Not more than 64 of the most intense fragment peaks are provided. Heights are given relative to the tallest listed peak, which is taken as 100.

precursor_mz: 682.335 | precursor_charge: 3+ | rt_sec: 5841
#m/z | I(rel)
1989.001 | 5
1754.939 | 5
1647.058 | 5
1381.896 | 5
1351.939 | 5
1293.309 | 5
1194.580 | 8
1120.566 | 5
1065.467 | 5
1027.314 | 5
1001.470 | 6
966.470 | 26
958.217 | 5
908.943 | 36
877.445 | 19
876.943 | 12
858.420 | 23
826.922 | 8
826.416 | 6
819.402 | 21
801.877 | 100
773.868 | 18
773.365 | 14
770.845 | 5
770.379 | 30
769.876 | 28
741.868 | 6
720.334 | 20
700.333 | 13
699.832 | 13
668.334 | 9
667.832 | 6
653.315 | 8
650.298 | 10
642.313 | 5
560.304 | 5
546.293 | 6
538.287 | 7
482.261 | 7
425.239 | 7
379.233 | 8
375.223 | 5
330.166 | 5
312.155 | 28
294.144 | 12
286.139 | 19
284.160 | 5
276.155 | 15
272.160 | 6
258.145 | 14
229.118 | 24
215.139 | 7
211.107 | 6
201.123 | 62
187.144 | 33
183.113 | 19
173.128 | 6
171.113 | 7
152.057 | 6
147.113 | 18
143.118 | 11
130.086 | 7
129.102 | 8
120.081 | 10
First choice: EVTLGFVDLM(ox)RDDYVEK 99%
Mods: oxidation on M10
Share of listed intensity explained: 74%
Bonds covered: 11 of 16
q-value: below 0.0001
Protein: Ribulose bisphosphate carboxylase large chain (rbcL, P00877)
Species: Chlamydomonas reinhardtii
Observed mass: 2043.983 Da
Peak annotations:
120.081 → F immonium
129.102 → y1-H2O
130.086 → y1-NH3
143.118 → int. LG-CO
147.113 → y1
171.113 → int. LG
187.144 → int. TL-CO
201.123 → a2
211.107 → b2-H2O
215.139 → int. TL
229.118 → b2
258.145 → y2-H2O
272.160 → int. TLG
276.155 → y2
312.155 → b3-H2O
330.166 → b3
375.223 → y3
425.239 → b4-H2O
482.261 → b5-H2O
538.287 → y4
650.298 → y10++
653.315 → y5
667.832 → y11-CH4SO++
668.334 → y11-CH4SO++ M+1
699.832 → y11++
700.333 → y11++ M+1
769.876 → y13-CH4SO++
770.379 → y13-CH4SO++ M+1
773.365 → y12++
773.868 → y12++ M+1
801.877 → y13++
826.416 → y14-CH4SO++
826.922 → y14-CH4SO++ M+1
858.420 → y14++
876.943 → y15-CH4SO++
877.445 → y15-CH4SO++ M+1
908.943 → y15++
1120.566 → y9-CH4SO

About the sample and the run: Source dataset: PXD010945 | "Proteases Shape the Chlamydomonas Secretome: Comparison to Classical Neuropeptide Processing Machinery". Taxon: Chlamydomonas reinhardtii. Recorded for this sample: material: soluble secretome of mating gametes; extract: SDS-PAGE gel slice, tryptic digest. The peptides result from digestion with trypsin. Acquired on Orbitrap Fusion.